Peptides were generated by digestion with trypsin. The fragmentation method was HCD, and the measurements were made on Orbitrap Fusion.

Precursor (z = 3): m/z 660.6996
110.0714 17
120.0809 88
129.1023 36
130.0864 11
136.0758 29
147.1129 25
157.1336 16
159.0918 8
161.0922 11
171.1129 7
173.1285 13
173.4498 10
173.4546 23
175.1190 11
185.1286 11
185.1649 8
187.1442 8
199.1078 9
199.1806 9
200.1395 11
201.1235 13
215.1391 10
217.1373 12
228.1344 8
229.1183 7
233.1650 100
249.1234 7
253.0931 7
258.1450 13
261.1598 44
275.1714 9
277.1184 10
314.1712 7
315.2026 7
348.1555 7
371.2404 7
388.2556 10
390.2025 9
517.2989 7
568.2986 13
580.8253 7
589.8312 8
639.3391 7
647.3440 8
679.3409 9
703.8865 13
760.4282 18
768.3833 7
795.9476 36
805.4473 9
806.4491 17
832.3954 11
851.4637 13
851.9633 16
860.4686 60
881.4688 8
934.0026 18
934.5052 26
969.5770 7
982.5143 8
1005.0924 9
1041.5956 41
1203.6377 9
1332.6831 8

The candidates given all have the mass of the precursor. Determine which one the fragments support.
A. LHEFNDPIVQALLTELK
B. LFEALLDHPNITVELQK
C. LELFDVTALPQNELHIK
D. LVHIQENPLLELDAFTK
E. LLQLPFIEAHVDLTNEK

B
Count of matched b and y ions: 2 for A, 14 for B, 3 for C, 2 for D and 4 for E.

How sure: 99%
Matched peaks:
* 147.1129 = y1 +K
* 275.1714 = y2 +Q
* 388.2556 = y3 +L
* 517.2989 = y4 +E
* 1041.5956 = y9
* 589.8312 = y10 2+ +H
* 647.3440 = y11 2+ +D
* 703.8865 = y12 2+ +L
* 760.4282 = y13 2+ +L
* 795.9476 = y14 2+ +A
* 860.4686 = y15 2+ +E
* 934.0026 = y16 2+ +F
* 261.1598 = b2 +LF
* 390.2025 = b3 +E
* 129.1023 = y1-H2O
* 130.0864 = y1-NH3
* 258.1450 = y2-NH3
* 580.8253 = y10-H2O 2+
* 851.4637 = y15-H2O 2+
* 233.1650 = a2
* 157.1336 = int AL-CO
* 173.1285 = int TV-CO
* 185.1286 = int AL
* 187.1442 = int IT-CO
* 200.1395 = int NI-CO
* 201.1235 = int TV
* 215.1391 = int IT
* 228.1344 = int NI
* 229.1183 = int LD
* 249.1234 = int FE-CO
* 253.0931 = int DH
* 277.1184 = int FE
* 314.1712 = int EAL
* 348.1555 = int FEA
* 110.0714 = imm. H
* 120.0809 = imm. F
* 851.9633 = y15-H2O 2+ iso1
* 934.5052 = y16 2+ iso1